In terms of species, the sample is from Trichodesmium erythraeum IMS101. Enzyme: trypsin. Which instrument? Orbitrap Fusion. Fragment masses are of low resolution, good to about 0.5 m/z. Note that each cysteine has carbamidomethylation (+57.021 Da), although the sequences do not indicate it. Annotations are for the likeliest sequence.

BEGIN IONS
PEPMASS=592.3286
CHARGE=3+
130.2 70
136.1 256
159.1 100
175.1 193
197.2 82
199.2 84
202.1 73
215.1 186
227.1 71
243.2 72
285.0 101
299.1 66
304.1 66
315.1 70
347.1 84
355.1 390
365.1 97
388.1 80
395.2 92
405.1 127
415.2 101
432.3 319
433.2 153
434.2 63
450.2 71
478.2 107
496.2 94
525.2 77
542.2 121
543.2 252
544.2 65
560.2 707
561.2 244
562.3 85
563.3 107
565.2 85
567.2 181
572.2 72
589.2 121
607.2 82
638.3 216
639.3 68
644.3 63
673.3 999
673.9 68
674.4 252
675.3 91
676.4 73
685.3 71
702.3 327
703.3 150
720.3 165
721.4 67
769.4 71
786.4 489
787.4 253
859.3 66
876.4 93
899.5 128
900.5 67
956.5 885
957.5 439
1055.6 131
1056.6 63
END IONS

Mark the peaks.
y5 (673.3), y8 (956.5), y4 (560.2), y6 (786.4), y8 13C (957.5), b6-H2O (702.3), y3 (432.3), immonium Y (136.1), y6 13C (787.4), y4 13C (561.2), y1 (175.1), a2 (215.1), b6 (720.3), b6-H2O 13C (703.3), y9 (1055.6), y7 (899.5), b5-H2O (589.2), y4-H2O (542.2), y3-NH3 (415.2), b8 (876.4), b5 (607.2), b3-H2O (388.1), b2 (243.2), y7^2+ (450.2), y6-NH3 (769.4), y12^2+ (685.3), y7 13C (900.5), b6 13C (721.4), b8-NH3 (859.3), y2 (304.1), y9 13C (1056.6)

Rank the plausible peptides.
EIYSNLVGLLLQQER (confidence 0.99)

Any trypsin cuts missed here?
It has none.

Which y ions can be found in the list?
y1, y2, y3, y4, y5, y6, y7, y8, y9 and y12.

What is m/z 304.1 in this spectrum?
Peak at m/z 304.1, assigned y2: the last 2 residues (ER), charge 1+.

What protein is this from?
Tetratricopeptide TPR_2 (Tery_0607, Q118M3), residues 527 to 541.